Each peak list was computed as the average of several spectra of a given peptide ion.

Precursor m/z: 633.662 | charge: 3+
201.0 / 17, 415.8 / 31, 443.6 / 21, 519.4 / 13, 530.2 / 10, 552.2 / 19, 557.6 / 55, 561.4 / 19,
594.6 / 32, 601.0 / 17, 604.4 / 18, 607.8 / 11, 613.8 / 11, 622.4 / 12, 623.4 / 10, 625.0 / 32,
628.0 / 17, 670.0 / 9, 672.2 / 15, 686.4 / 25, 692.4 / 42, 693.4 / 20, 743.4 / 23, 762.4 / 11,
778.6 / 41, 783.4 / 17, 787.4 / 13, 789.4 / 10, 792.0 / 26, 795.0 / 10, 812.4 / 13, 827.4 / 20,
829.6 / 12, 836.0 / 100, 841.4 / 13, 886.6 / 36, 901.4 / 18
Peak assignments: 561.4 y(5), 692.4 y(6) +M, 829.6 y(7) +H, 886.6 y(8) +G, 743.4 y(13) 2+, 778.6 y(14) 2+ +A, 836.0 y(15) 2+ +D, 601.0 y(16) 3+ +E, 530.2 b(5), 787.4 b(7) +KE, 604.4 b(11) 2+, 670.0 b(12) 2+ +M, 792.0 b(14) 2+ +MI, 841.4 b(15) 2+ +V, 812.4 y(7)-NH3, 628.0 precursor-H2O 3+, 693.4 y(6) iso1
Peptide matches:
- VEDADKELLGHMMIVAK (prob. 99%)
Calculated mass: 1897.9642 Da
Intensity explained: 52%
Order not shown by the fragments: K6-E7, M13-I14, A16-K17

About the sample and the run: Sample: Danio rerio. Which fragmentation method? CID. Fragments were measured at unit resolution, so match them within 0.5 m/z.